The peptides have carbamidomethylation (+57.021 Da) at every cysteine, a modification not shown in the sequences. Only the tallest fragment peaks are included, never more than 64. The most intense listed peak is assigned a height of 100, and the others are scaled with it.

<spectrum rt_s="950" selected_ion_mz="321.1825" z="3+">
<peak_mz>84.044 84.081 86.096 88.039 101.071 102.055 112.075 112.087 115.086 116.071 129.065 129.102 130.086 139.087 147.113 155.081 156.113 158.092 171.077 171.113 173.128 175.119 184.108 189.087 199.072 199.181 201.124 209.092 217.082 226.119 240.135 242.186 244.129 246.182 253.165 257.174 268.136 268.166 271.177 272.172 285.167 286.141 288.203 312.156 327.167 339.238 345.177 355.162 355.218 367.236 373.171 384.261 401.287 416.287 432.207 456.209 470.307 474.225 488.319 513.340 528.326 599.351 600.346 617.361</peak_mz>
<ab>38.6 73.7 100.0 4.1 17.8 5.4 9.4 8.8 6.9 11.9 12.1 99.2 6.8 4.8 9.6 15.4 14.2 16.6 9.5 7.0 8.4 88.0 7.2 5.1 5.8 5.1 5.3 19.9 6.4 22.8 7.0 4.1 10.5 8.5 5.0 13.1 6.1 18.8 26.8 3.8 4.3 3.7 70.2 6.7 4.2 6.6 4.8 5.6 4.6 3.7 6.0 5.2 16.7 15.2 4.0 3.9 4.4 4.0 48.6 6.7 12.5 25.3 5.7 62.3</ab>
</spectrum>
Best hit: TDKESLLR - almost certain, 99%
Precursor error: +1.7 ppm | Share of listed intensity explained: 61% | Bond coverage: 6 of 7 | From protein: non-specific serine/threonine protein kinase (CDPK1, A0A125YH30) | Position in protein: 91-98 | Taxon: Toxoplasma gondii | Order not shown by the fragments: T1-D2
Annotated peaks: 175.119 y1, 288.203 y2, 401.287 y3, 488.319 y4, 617.361 y5, 217.082 b2, 345.177 b3, 474.225 b4, 158.092 y1-NH3, 271.177 y2-NH3, 384.261 y3-NH3, 470.307 y4-H2O, 599.351 y5-H2O, 199.072 b2-H2O, 327.167 b3-H2O, 456.209 b4-H2O, 189.087 a2, 173.128 internal-SL-CO, 201.124 internal-SL, 244.129 internal-DK, 355.162 internal-DKE-H2O, 373.171 internal-DKE, 84.044 imm E-H2O, 84.081 imm K-NH3, 86.096 imm L/I, 88.039 imm D, 102.055 imm E, 112.087 imm R-NH3

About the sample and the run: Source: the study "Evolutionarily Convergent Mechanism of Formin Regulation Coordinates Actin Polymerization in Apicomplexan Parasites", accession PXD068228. The sample is from Toxoplasma gondii ME49. enzyme=trypsin. Mass spectrometer used: Orbitrap Eclipse.